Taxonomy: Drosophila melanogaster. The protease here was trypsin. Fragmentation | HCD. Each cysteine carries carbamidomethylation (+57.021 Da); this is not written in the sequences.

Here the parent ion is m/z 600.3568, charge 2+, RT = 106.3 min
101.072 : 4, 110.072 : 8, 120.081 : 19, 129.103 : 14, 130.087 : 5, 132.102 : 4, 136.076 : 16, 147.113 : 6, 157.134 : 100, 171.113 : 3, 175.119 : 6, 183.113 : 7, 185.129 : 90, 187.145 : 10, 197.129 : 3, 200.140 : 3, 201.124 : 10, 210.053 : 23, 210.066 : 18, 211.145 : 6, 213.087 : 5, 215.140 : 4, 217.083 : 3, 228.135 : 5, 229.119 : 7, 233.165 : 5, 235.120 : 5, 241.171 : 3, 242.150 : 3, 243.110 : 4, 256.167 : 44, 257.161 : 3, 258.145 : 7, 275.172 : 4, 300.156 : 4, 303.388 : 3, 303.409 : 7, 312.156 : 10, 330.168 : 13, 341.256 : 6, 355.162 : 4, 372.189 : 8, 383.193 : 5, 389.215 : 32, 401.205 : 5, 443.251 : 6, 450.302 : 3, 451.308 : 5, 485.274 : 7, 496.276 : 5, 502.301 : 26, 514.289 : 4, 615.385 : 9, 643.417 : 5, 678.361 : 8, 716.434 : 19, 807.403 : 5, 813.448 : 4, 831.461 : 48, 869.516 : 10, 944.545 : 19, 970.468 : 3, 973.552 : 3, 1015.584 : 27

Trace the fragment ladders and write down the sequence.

The precursor at m/z 600.3568, charge 2+, has a neutral mass of 1198.699 Da.

y ions in order from the C-terminus, measured from water plus a proton (19.018):
y1 147.113: +128.095 = K
y2 275.172: +128.059 = Q
y3 389.215: +114.043 = N
y4 502.301: +113.086 = L/I
y5 615.385: +113.084 = L/I
y6 716.434: +101.049 = T
y7 831.461: +115.027 = D
y8 944.545: +113.084 = L/I
y9 1015.584: +71.039 = A
The last y ion falls 184.12 short of MH+, which corresponds to maybe A + L/I; order not shown

b series read N-terminus first; origin at a proton (1.007):
b2 185.129: +184.122 = maybe A + L/I; order not shown
b3 256.167: +71.038 = A

From these steps alone: <gap 184.122>ALDTLLNQK. L is written for L/I.

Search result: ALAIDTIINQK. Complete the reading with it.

184.122 = AL (calculated 184.121)
The whole peptide comes to 1198.692 Da, against 1198.699 measured.

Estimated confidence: confident, 99%
Peak assignments:
147.11: y1
275.17: y2
389.22: y3
502.30: y4
615.39: y5
716.43: y6
831.46: y7
944.55: y8
1015.58: y9
185.13: b2
256.17: b3
129.10: y1-18
130.09: y1-17
257.16: y2-18
258.15: y2-17
372.19: y3-17
485.27: y4-17
813.45: y7-18
157.13: a2
187.15: internal-TI-28
197.13: internal-TI-18
200.14: internal-IN-28
201.12: internal-ID-28
215.14: internal-TI
217.08: internal-DT
228.14: internal-IN
229.12: internal-ID
243.11: internal-NQ
300.16: internal-AID
312.16: internal-IDT-18
330.17: internal-IDT
401.21: internal-AIDT
443.25: internal-IDTI
101.07: Q immonium